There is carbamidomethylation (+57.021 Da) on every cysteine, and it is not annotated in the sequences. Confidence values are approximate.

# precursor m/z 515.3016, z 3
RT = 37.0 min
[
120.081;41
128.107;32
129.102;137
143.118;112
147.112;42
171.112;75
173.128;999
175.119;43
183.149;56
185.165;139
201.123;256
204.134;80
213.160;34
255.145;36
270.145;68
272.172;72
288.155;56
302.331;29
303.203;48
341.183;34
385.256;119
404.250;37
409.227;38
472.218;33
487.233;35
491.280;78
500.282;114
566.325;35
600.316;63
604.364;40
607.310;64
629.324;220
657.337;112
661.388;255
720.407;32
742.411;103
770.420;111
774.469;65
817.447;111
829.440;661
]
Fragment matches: 147.112 [y1 +K]; 204.134 [y2 +G]; 303.203 [y3 +V]; 404.250 [y4 +T]; 491.280 [y5 +S]; 604.364 [y6 +L]; 661.388 [y7 +G]; 774.469 [y8 +L]; 171.112 [b2 +AV]; 657.337 [b6]; 770.420 [b7 +L]; 129.102 [y1-H2O]; 143.118 [a2]; 472.218 [int(PTCL)]; 487.233 [int(KPTC)]
Putative peptide: AVKPTCLLGLSTVGK 99%
Formula: C68H122N18O20S | Intensity explained: 27% | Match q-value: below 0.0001 | Observed mass: 1542.883 Da
Another precursor seems to contribute: SISLEDLPR, charge 2, m/z 515.28; its peaks: 175.119 [y1]; 201.123 [b2]; 272.172 [y2]; 288.155 [b3]; 385.256 [y3]; 500.282 [y4]; 629.324 [y5]; 742.411 [y6]; 829.440 [y7]

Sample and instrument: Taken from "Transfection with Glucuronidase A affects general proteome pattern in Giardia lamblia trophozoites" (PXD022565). The sample was obtained from Giardia duodenalis assemblage B. The sample: strain: WBC6; material: trophozoites; genotype: wild type (untransfected); medium: modified TYI-S-33. The protease used was trypsin. Acquisition details: instrument Q Exactive HF, fragmentation HCD.